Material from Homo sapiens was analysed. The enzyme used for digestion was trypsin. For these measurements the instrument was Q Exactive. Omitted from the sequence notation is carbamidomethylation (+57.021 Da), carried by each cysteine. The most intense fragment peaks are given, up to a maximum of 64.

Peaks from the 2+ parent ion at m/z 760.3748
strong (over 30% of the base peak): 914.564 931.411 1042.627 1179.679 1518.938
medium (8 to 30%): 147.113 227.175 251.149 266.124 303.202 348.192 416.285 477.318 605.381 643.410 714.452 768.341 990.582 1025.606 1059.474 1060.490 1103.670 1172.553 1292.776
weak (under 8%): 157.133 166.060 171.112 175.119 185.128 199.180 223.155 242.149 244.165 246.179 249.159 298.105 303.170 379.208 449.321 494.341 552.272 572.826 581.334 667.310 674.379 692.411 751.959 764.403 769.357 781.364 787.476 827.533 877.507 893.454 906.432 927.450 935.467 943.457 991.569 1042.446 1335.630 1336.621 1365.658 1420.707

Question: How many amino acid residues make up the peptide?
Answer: 12 residues long.

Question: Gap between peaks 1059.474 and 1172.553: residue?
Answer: The observed gap, 113.079, agrees with the residue mass of leucine or isoleucine (L/I), 113.084.

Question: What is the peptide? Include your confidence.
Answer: ALYLQYTDETFR
Estimated confidence: almost certain

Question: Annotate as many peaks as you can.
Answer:
* 931.41 = y_7
* 1172.55 = y_9
* 1059.47 = y_8
* 348.19 = b_3
* 768.34 = y_6
* 185.13 = b_2
* 1042.45 = y_8-NH3
* 1336.62 = y_10 13C
* 667.31 = y_5
* 175.12 = y_1
* 1335.63 = y_10
* 157.13 = a_2
* 552.27 = y_4

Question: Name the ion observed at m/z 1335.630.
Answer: The signal at m/z 1335.630 corresponds to y_10, namely the last 10 residues (YLQYTDETFR), charge 1+.

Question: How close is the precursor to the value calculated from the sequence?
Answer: Compared with the calculated m/z (760.3750), the error amounts to -0.3 ppm.